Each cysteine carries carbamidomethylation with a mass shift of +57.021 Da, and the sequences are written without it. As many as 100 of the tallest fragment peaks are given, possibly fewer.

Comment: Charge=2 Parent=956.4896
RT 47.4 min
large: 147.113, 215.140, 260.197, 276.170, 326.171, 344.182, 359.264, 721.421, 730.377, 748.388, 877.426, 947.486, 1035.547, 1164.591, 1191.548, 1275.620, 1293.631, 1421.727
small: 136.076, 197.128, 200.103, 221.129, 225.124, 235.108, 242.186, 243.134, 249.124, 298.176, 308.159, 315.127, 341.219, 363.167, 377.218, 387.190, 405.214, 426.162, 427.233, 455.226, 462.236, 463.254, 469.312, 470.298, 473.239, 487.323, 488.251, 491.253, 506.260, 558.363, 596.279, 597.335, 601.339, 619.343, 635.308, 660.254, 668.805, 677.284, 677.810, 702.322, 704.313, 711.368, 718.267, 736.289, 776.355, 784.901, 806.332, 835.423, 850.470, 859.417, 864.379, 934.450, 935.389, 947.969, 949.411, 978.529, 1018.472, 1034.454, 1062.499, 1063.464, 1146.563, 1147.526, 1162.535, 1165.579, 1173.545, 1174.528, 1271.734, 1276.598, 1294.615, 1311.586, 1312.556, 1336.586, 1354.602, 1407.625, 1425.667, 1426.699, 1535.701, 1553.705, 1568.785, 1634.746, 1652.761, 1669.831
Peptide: ELTFKEEGQEYAQVIK
Confidence: confident, 99%
PTMs: none | Molecular formula: C86H134N20O29 | Precursor mass error: +1.1 ppm | Share of listed intensity explained: 89% | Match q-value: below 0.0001 | Taxon: Sordaria macrospora
Assigned peaks: 136.076 = imm. Y; 147.113 = y1; 200.103 = int(AQ); 215.140 = a2; 221.129 = int(TF-CO); 225.124 = b2-H2O; 235.108 = int(YA); 242.186 = y2-H2O; 243.134 = b2; 249.124 = int(TF); 260.197 = y2; 276.170 = int(FK); 326.171 = b3-H2O; 341.219 = int(QVI); 344.182 = b3; 359.264 = y3; 363.167 = int(YAQ); 377.218 = int(TFK); 387.190 = int(KEE); 405.214 = int(FKE); 462.236 = int(YAQV); 463.254 = a4; 469.312 = y4-H2O; 470.298 = y4-NH3; 473.239 = b4-H2O; 487.323 = y4; 491.253 = b4; 506.260 = int(TFKE); 558.363 = y5; 596.279 = b10(2+); 601.339 = b5-H2O; 619.343 = b5; 668.805 = b11-H2O(2+); 677.810 = b11(2+); 704.313 = b12-H2O(2+); 711.368 = y12(2+); 721.421 = y6; 730.377 = b6-H2O; 748.388 = b6; 784.901 = y13(2+); 835.423 = y14(2+); 850.470 = y7; 859.417 = b7-H2O; 877.426 = b7; 934.450 = b8; 947.486 = parent-H2O(2+); 947.969 = parent-NH3(2+); 978.529 = y8; 1035.547 = y9; 1062.499 = b9; 1146.563 = y10-H2O; 1164.591 = y10; 1173.545 = b10-H2O; 1174.528 = b10-NH3; 1191.548 = b10; 1275.620 = y11-H2O; 1276.598 = y11-NH3; 1293.631 = y11; 1336.586 = b11-H2O; 1354.602 = b11; 1407.625 = b12-H2O; 1421.727 = y12; 1425.667 = b12; 1535.701 = b13-H2O; 1553.705 = b13; 1568.785 = y13; 1634.746 = b14-H2O; 1652.761 = b14; 1669.831 = y14

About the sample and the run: The sample was sourced from Sordaria macrospora. Experimental condition: strain: R19027 (wild type); genotype: wild type; genome: PRJNA391581; material: mycelium; time: 7 days; medium: BMM liquid medium; method: trypsin digestion, pH 8. The peptides come from proteins digested with trypsin.